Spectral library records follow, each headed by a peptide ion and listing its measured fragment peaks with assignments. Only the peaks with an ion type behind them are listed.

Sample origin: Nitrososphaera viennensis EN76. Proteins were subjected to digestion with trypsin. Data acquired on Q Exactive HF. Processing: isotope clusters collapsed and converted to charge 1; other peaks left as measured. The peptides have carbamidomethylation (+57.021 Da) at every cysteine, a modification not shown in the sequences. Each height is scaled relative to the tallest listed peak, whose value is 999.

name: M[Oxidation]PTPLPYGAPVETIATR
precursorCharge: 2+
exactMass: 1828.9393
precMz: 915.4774
MZ: [181.097, 183.149, 199.108, 211.144, 217.102, 233.129, 245.095, 261.123, 282.145, 294.181, 312.192, 318.144, 346.143, 347.202, 389.181, 409.245, 443.751, 492.281, 528.285, 556.279, 561.335, 690.376, 886.500, 957.536, 1014.557, 1177.620, 1274.673, 1387.753, 1484.812, 1567.844, 1585.844, 1829.937]
height: [102, 20, 24, 20, 14, 28, 248, 21, 37, 36, 19, 22, 73, 17, 70, 16, 12, 42, 39, 97, 24, 14, 218, 26, 157, 43, 999, 31, 483, 45, 20, 70]
assignment: ["b2-CH4SO", "int. PL-CO", "int. PT", "int. PL", "a2", "int. PY-CO", "b2", "int. PY", "b3-CH4SO", "int. TPL-H2O", "int. TPL", "a3", "b3", "y3", "int. PYGA", "int. PTPL", "y8++", "b5-CH4SO", "a5", "b5", "y5", "y6", "y8", "y9", "y10", "y11", "y12", "y13", "y14", "y15-H2O", "y15", "prec"]
P(correct): 99%